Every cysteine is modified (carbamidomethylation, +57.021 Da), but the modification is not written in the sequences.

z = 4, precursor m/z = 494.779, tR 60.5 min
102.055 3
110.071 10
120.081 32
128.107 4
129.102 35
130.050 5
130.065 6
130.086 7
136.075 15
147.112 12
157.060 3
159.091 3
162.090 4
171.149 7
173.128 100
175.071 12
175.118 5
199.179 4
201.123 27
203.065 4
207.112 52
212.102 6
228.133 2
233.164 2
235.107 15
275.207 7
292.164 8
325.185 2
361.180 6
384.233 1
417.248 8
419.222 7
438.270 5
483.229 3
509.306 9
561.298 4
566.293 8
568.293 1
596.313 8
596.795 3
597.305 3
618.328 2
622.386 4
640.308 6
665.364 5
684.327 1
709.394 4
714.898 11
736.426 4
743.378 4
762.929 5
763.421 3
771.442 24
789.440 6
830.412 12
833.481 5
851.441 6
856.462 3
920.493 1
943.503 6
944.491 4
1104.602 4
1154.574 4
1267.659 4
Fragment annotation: y1 +K 147.112 | y2 +K 275.207 | y3 +Y 438.270 | y4 +A 509.306 | y5 +L 622.386 | y6 +N 736.426 | y7 +P 833.481 | y7(2+) 417.248 | y12(2+) 714.898 | y13(2+) +L 771.442 | b2 +SL 201.123 | b15(2+) 851.441 | y1-18 129.102 | y1-17 130.086 | y13-17(2+) 762.929 | a2 173.128 | int(SF-28) 207.112 | int(PN) 212.102 | int(LN) 228.133 | int(SF) 235.107 | int(YK) 292.164 | int(LPN) 325.185 | int(LNR) 384.233 | int(NRPD) 483.229 | F immonium 120.081 | Y immonium 136.075
Ranked matches:
1. SLSFLNRPDLPNLAYKK (prob. 99%)
Elemental formula: C91H146N24O25; Share of listed intensity explained: 69%; Neutral mass: 1975.087 Da

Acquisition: The analysed material came from Homo sapiens. Fragmentation by HCD.